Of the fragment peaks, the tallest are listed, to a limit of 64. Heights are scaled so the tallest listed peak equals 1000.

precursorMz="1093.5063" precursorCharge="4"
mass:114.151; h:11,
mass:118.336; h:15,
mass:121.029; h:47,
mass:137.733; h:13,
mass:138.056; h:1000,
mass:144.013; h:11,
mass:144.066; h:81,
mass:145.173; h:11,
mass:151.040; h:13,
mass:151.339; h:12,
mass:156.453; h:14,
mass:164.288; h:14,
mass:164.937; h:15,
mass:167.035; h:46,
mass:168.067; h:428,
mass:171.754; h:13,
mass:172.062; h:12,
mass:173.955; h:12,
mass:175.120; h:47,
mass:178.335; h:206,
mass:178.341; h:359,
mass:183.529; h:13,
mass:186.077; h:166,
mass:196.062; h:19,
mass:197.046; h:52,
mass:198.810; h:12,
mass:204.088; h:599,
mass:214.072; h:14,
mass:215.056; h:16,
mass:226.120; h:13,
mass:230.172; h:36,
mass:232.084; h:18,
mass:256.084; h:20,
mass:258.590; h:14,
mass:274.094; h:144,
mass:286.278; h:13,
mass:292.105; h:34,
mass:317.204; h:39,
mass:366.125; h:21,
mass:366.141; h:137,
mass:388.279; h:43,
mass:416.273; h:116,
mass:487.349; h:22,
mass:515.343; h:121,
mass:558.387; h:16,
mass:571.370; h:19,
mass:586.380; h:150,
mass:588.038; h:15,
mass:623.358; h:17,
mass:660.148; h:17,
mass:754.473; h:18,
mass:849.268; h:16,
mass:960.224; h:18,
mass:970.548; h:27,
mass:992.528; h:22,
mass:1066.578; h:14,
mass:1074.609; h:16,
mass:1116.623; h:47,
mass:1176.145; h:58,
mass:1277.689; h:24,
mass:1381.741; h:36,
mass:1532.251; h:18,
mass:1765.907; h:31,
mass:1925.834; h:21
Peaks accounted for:
ion	m/z
y1	175.120
y5	623.358
b1	317.204
b2	416.273
b3	515.343
b4	586.380
b6	754.473
b8	970.548
b10-H2O	1066.578
a2	388.279
a3	487.349
a4	558.387
oxonium HexNAc fragment	138.056
oxonium HexNAc fragment	144.066
oxonium HexNAc-2H2O	168.067
oxonium HexNAc-H2O	186.077
oxonium HexNAc	204.088
oxonium HexHexNAc	366.141
Y0²⁺	1074.609
Y1²⁺	1176.145
Y2²⁺	1277.689
whole tag	230.172
Best match: [+229.1629]-SVVAPATDGGLNLTSTFLR plus an N-glycan near 2223 Da; its composition is open 0.90
Observed mass: 4369.996 Da

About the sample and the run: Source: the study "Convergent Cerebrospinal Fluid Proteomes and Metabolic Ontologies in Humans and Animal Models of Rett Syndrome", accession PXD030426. The study's record names Homo sapiens and Rattus norvegicus. Digestion was done with trypsin. Mass spectrometer Orbitrap Fusion Lumos, fragmentation HCD.